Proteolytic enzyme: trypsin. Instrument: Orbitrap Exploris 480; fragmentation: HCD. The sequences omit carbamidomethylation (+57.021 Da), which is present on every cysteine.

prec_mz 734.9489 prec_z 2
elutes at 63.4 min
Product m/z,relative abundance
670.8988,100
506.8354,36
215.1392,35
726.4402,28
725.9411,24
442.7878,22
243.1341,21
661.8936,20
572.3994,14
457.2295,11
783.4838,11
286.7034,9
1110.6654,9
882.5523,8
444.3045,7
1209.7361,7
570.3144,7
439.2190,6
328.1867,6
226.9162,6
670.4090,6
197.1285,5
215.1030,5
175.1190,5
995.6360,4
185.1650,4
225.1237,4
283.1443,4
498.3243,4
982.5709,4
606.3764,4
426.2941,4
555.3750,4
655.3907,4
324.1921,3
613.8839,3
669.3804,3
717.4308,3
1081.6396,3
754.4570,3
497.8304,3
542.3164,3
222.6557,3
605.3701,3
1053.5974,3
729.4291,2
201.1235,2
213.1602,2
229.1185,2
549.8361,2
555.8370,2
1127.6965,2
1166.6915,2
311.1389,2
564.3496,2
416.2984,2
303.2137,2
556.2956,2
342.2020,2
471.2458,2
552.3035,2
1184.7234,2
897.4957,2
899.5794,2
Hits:
#1 EIVDLVLDRIRK - confident
Modified residues: none | Chemical formula: C65H117N19O19 | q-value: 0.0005 | Residues the ladder does not order: E1-I2, L7-D8
Ions assigned: y8 2+ = 506.8354 | a2 = 215.1392 | parent-NH3 2+ = 726.4402 | parent-H2O 2+ = 725.9411 | b2 = 243.1341 | b11 2+ = 661.8936 | y4 = 572.3994 | b4 = 457.2295 | y6-NH3 = 783.4838 | y9-NH3 = 1110.6654 | y7-NH3 = 882.5523 | y10-NH3 = 1209.7361 | b5 = 570.3144 | b4-H2O = 439.2190 | IVD internal = 328.1867 | VD internal = 215.1030 | y8-NH3 = 995.6360 | IV-CO internal = 185.1650 | b2-H2O = 225.1237 | y8-NH3 2+ = 498.3243 | RIR internal = 426.2941 | y4-NH3 = 555.3750 | b3-H2O = 324.1921 | y10 2+ = 613.8839 | b6 = 669.3804 | y8-H2O 2+ = 497.8304 | a5 = 542.3164 | y10-NH3 2+ = 605.3701 | b9 = 1053.5974 | DL-CO internal = 201.1235 | IV internal = 213.1602 | DL internal = 229.1185 | y9-NH3 2+ = 555.8370 | y9 = 1127.6965 | y9 2+ = 564.3496 | y3 = 416.2984 | y2 = 303.2137 | b3 = 342.2020 | b5-H2O = 552.3035 | b8 = 897.4957 | y7 = 899.5794